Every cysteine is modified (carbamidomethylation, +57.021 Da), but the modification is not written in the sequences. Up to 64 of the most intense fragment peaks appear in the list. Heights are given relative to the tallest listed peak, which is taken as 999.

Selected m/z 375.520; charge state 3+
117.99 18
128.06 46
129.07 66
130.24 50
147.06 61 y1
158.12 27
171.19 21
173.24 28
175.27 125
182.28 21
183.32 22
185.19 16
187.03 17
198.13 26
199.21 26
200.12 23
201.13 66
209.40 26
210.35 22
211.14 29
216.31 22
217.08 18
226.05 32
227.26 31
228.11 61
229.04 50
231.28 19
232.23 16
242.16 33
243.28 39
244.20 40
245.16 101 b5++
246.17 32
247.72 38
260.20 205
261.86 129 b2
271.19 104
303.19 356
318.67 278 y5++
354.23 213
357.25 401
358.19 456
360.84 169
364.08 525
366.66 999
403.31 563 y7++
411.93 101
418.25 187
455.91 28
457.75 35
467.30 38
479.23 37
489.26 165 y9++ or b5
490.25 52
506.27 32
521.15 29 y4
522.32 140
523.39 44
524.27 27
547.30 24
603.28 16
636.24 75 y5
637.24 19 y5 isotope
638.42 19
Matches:
1) FNGLGDCLTK | 90%
PTMs: only the fixed ones
Molecular formula: C48H77N13O16S
Monoisotopic mass: 1123.5332 Da
Share of listed intensity explained: 21%
Bond coverage: 5 of 9
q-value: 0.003
Observed mass: 1123.538 Da
Specificity: one end was not made by the enzyme
Residues the ladder does not order: F1-N2, L4-G5, C7-T9

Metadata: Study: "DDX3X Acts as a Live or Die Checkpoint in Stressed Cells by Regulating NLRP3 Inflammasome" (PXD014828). Source organism: Mus musculus. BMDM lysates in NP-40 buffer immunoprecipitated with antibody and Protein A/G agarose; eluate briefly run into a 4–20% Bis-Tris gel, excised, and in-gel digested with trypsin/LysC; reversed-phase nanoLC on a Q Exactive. Experimental condition: material: bone marrow-derived macrophages; extract: antibody immunoprecipitate, in-gel trypsin/LysC digest. The proteins underwent trypsin digestion. The experiment used Q Exactive as its mass spectrometer. Fragment tolerance: 0.5 m/z.